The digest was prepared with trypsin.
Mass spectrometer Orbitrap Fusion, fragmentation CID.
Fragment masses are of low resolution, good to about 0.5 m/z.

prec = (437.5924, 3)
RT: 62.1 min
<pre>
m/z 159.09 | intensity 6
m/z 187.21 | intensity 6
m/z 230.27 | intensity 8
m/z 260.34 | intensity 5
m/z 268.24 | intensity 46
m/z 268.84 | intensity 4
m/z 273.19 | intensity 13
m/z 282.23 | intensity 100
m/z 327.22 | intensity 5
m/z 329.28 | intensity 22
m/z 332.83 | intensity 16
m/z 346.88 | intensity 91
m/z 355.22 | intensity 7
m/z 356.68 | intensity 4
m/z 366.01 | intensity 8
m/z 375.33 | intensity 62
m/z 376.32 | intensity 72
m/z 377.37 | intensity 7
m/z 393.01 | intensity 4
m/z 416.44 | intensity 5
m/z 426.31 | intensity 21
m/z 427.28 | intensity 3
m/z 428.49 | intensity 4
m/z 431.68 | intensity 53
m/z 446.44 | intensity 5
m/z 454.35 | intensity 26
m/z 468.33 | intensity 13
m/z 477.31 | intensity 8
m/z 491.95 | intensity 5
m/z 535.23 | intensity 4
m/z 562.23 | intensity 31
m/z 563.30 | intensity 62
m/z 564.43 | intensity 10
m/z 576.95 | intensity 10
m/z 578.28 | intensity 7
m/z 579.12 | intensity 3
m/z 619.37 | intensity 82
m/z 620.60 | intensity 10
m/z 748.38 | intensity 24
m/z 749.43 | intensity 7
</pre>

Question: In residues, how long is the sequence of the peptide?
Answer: 7 amino acid residues.

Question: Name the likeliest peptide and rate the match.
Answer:
- (tmt)-VPHEGWK(tmt) (0.99)

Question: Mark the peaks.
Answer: 159.09: imm. W, 329.28: b1, 346.88: b4++, 375.33: b5++, 376.32: y1, 377.37: y1 isotope, 426.31: b2, 427.28: b2 isotope, 431.68: precursor-H2O+++, 468.33: b6++, 491.95: y6++, 562.23: y2, 563.30: b3, 564.43: b3 isotope, 619.37: y3, 748.38: y4, 749.43: b5

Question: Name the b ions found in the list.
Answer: b1, b2, b3, b4, b5 and b6.

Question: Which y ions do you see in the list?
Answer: y1, y2, y3, y4 and y6.

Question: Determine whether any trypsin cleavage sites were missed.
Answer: Missed sites: 0.